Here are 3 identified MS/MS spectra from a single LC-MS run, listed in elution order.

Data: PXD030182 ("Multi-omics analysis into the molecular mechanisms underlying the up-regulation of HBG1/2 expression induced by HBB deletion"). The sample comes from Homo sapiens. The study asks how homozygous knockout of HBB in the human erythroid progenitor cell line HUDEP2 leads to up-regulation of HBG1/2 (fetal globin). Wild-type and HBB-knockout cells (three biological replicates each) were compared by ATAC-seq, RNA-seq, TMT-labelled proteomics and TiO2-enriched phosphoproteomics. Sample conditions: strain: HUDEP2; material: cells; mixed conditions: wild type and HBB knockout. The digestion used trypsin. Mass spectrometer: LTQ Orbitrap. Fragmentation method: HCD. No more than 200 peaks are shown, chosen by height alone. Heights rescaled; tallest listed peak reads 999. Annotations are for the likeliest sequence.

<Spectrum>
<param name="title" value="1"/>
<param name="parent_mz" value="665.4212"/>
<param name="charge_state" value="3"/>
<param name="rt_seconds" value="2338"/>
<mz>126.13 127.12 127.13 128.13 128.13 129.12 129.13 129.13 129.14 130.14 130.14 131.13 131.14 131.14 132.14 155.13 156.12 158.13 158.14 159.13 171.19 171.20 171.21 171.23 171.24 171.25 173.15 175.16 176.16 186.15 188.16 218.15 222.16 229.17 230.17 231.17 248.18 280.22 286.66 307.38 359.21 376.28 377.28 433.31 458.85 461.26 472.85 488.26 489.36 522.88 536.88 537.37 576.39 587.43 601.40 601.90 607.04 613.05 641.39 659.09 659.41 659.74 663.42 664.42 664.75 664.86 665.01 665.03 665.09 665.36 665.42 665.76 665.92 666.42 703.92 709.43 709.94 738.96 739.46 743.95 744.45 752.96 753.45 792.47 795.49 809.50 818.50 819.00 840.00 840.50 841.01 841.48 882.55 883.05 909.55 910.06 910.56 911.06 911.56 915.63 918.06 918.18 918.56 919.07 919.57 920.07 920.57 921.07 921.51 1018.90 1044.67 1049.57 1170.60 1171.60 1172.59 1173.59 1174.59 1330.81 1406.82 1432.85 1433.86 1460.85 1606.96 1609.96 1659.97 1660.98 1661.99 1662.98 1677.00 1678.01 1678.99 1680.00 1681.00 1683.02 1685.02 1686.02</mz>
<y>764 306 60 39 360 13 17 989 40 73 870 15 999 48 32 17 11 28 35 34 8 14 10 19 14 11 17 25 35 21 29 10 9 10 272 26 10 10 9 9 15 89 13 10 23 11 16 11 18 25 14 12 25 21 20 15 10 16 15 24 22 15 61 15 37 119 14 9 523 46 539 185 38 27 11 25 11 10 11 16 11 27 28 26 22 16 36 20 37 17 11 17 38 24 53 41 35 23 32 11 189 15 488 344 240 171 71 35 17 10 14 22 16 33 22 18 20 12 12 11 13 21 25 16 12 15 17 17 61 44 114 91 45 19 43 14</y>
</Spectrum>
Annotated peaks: 126.13 -> tag reporter; 127.12 -> tag reporter; 127.13 -> tag reporter; 128.13 -> tag reporter; 128.13 -> tag reporter; 129.13 -> tag reporter; 129.13 -> tag reporter; 129.14 -> tag reporter; 130.14 -> tag reporter; 130.14 -> tag reporter; 131.13 -> tag reporter; 131.14 -> tag reporter; 131.14 -> tag reporter; 132.14 -> tag reporter iso1; 230.17 -> tag ion; 231.17 -> tag ion iso1; 376.28 -> y1; 377.28 -> y1 iso1; 461.26 -> y6(2+); 472.85 -> b2(2+); 489.36 -> y2; 536.88 -> b3(2+); 576.39 -> y3; 587.43 -> b1; 601.40 -> b4(2+); 601.90 -> b4(2+) iso1; 659.09 -> precursor-H2O(3+); 663.42 -> y4; 664.42 -> y4 iso1; 665.09 -> precursor(3+); 665.42 -> precursor(3+) iso1; 665.76 -> precursor(3+) iso2; 703.92 -> y8(2+); 709.43 -> b6(2+); 709.94 -> b6(2+) iso1; 743.95 -> b7-H2O(2+); 744.45 -> b7-H2O(2+) iso1; 752.96 -> b7(2+); 753.45 -> b7(2+) iso1; 792.47 -> y5; 809.50 -> b8(2+); 921.51 -> y6; 1049.57 -> y7; 1406.82 -> y8
Proposed sequence: [+229.1629]-K[+229.1629]K[+229.1629]QEESSLK[+229.1629] via the M+1 peak
Confidence in the match: 99%
Alternatives: none in contention

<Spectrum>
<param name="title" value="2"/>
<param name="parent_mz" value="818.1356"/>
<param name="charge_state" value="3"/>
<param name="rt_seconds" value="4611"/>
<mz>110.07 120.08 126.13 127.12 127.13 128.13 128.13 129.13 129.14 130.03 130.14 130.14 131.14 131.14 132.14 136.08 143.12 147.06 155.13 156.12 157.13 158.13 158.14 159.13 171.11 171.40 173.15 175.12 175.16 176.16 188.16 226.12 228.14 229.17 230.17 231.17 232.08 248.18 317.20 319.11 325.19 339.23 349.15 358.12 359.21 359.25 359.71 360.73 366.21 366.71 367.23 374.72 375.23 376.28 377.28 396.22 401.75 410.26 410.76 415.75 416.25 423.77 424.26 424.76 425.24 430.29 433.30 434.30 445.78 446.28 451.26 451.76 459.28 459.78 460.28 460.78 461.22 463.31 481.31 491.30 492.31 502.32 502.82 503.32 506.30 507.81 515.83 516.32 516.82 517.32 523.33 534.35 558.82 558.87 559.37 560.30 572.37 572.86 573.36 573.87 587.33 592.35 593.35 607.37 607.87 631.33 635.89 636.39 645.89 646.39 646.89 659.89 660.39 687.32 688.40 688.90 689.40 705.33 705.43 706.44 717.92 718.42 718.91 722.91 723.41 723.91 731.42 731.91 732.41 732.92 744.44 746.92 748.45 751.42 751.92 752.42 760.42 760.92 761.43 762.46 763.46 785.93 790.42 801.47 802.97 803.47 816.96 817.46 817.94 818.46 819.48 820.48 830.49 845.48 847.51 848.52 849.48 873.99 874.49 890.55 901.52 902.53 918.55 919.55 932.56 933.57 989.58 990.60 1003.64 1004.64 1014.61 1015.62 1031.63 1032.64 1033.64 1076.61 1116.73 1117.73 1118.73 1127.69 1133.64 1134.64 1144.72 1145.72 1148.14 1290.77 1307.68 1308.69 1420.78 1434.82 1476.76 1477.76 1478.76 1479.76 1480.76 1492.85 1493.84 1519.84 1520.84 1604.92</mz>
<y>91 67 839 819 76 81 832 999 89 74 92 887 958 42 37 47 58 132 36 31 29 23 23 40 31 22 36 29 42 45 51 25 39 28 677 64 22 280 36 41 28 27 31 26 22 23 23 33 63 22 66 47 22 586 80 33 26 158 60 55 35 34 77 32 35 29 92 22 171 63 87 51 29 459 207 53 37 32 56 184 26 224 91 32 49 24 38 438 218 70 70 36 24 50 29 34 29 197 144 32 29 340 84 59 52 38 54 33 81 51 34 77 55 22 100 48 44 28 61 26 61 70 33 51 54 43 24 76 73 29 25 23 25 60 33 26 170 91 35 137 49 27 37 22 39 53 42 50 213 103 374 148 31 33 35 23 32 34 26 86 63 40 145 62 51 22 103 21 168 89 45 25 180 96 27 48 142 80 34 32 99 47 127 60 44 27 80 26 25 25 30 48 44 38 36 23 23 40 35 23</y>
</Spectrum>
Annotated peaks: 110.07 -> immonium H; 126.13 -> tag reporter; 127.12 -> tag reporter; 127.13 -> tag reporter; 128.13 -> tag reporter; 128.13 -> tag reporter; 129.13 -> tag reporter; 129.14 -> tag reporter; 130.14 -> tag reporter; 130.14 -> tag reporter; 131.14 -> tag reporter; 131.14 -> tag reporter; 132.14 -> tag reporter iso1; 143.12 -> internal-VA-CO; 171.11 -> internal-VA; 226.12 -> internal-PQ; 228.14 -> internal-QV; 230.17 -> tag ion; 231.17 -> tag ion iso1; 232.08 -> internal-C[+71.0371]G; 319.11 -> internal-C[+71.0371]GS; 325.19 -> internal-PQV; 339.23 -> a1; 359.25 -> y1-NH3; 366.21 -> b4-NH3(2+); 366.71 -> b4-NH3(2+) iso1; 367.23 -> b1; 374.72 -> b4(2+); 375.23 -> b4(2+) iso1; 376.28 -> y1; 377.28 -> y1 iso1; 396.22 -> internal-PQVA; 415.75 -> b5-NH3(2+); 416.25 -> b5-NH3(2+) iso1; 424.26 -> b5(2+); 424.76 -> b5(2+) iso1; 451.26 -> b6-NH3(2+); 451.76 -> b6-NH3(2+) iso1; 459.78 -> b6(2+); 460.28 -> b6(2+) iso1; 460.78 -> b6(2+) iso2; 491.30 -> y2; 492.31 -> y2 iso1; 506.30 -> b2-NH3; 507.81 -> b7-NH3(2+); 516.32 -> b7(2+); 516.82 -> b7(2+) iso1; 517.32 -> b7(2+) iso2; 523.33 -> b2; 572.86 -> b8(2+); 573.36 -> b8(2+) iso1; 573.87 -> b8(2+) iso2; 592.35 -> y3; 593.35 -> y3 iso1; 659.89 -> b9(2+); 660.39 -> b9(2+) iso1; 688.40 -> b10(2+); 688.90 -> b10(2+) iso1; 689.40 -> b10(2+) iso2; 705.43 -> y4; 706.44 -> y4 iso1; 722.91 -> b11-H2O(2+); 723.41 -> b11-H2O(2+) iso1; 723.91 -> b11-H2O(2+) iso2; 731.42 -> b4-NH3; 731.91 -> b11(2+); 732.41 -> b11(2+) iso1; 732.92 -> b11(2+) iso2; 744.44 -> y5-H2O; 748.45 -> b4; 751.42 -> b12-H2O(2+); 751.92 -> b12-H2O(2+) iso1; 752.42 -> b12-H2O(2+) iso2; 760.42 -> b12(2+); 760.92 -> b12(2+) iso1; 761.43 -> b12(2+) iso2; 762.46 -> y5; 763.46 -> y5 iso1; 801.47 -> y6-H2O; 830.49 -> b5-NH3; 845.48 -> b14(2+); 847.51 -> b5; 848.52 -> b5 iso1; 873.99 -> b15(2+); 874.49 -> b15(2+) iso1; 890.55 -> a6; 901.52 -> b6-NH3; 902.53 -> b6-NH3 iso1; 918.55 -> b6; 919.55 -> b6 iso1; 932.56 -> y7; 933.57 -> y7 iso1; 989.58 -> y8; 1003.64 -> a7; 1004.64 -> a7 iso1; 1014.61 -> b7-NH3; 1015.62 -> b7-NH3 iso1; 1031.63 -> b7; 1032.64 -> b7 iso1; 1033.64 -> b7 iso2; 1076.61 -> y9; 1116.73 -> a8; 1117.73 -> a8 iso1; 1118.73 -> a8 iso2; 1127.69 -> b8-NH3; 1133.64 -> y10; 1134.64 -> y10 iso1; 1144.72 -> b8; 1145.72 -> b8 iso1; 1307.68 -> y11; 1308.69 -> y11 iso1; 1420.78 -> y12; 1519.84 -> b12; 1520.84 -> b12 iso1
Proposed sequence: [+229.1629]-HRPQVAIIC[+71.0371]GSGLGGLTDK[+229.1629] via the M+1 peak
Confidence in the match: 90%
Alternatives: none in contention

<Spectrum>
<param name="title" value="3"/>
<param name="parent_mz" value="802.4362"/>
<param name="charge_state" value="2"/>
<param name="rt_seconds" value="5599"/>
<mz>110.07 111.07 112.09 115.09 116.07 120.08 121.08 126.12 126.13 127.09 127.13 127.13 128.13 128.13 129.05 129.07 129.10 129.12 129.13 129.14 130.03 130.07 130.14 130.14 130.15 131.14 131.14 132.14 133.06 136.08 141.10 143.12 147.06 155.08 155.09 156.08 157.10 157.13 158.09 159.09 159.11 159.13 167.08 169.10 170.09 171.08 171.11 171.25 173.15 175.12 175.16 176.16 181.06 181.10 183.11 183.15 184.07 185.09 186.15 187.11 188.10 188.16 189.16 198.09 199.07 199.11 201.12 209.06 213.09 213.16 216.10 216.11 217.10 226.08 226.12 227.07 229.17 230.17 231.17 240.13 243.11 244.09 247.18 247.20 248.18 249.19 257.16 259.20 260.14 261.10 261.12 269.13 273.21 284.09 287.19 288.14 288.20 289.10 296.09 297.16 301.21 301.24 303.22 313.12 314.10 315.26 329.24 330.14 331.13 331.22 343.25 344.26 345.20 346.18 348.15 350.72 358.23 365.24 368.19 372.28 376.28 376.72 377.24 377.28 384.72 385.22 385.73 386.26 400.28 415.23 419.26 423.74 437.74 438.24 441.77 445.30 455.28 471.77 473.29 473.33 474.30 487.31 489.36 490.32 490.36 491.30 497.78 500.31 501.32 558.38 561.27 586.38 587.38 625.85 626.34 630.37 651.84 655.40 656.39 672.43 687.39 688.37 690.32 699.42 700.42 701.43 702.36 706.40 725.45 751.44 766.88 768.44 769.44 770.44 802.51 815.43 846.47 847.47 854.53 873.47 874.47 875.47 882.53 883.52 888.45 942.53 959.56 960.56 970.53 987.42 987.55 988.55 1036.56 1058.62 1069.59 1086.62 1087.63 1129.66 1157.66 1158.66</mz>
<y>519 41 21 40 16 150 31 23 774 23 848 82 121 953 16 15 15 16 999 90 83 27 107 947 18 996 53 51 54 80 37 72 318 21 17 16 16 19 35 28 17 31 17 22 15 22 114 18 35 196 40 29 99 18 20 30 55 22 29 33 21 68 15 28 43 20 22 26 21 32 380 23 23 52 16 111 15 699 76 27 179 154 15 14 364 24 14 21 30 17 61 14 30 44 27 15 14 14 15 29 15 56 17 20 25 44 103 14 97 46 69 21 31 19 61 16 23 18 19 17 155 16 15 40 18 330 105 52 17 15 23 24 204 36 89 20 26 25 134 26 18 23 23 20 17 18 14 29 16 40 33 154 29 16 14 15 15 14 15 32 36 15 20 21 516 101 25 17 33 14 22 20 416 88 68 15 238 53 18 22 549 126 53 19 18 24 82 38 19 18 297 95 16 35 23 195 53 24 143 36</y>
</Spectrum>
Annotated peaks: 126.12 -> tag reporter; 126.13 -> tag reporter; 127.13 -> tag reporter; 127.13 -> tag reporter; 128.13 -> tag reporter; 128.13 -> tag reporter; 129.13 -> tag reporter; 129.14 -> tag reporter; 130.14 -> tag reporter; 130.14 -> tag reporter; 131.14 -> tag reporter; 131.14 -> tag reporter; 132.14 -> tag reporter iso1; 133.06 -> y1; 230.17 -> tag ion; 231.17 -> tag ion iso1; 243.11 -> y2-H2O; 244.09 -> y2-NH3; 261.12 -> y2; 301.24 -> a1; 329.24 -> b1; 330.14 -> y3-H2O; 331.13 -> y3-NH3; 348.15 -> y3; 386.26 -> b2; 445.30 -> a3; 455.28 -> b3-H2O; 473.29 -> b3; 474.30 -> b3 iso1; 558.38 -> a4; 586.38 -> b4; 587.38 -> b4 iso1; 672.43 -> a5; 700.42 -> b5; 701.43 -> b5 iso1; 846.47 -> a6; 847.47 -> a6 iso1; 874.47 -> b6; 875.47 -> b6 iso1; 959.56 -> a7; 960.56 -> a7 iso1; 970.53 -> b7-NH3; 987.55 -> b7; 988.55 -> b7 iso1; 1058.62 -> a8; 1069.59 -> b8-NH3; 1086.62 -> b8; 1087.63 -> b8 iso1; 1129.66 -> a9; 1157.66 -> b9; 1158.66 -> b9 iso1
Proposed sequence: [+229.1629]-VGSLNC[+71.0371]IVAVSQN
Confidence in the match: 90%
Alternatives: none in contention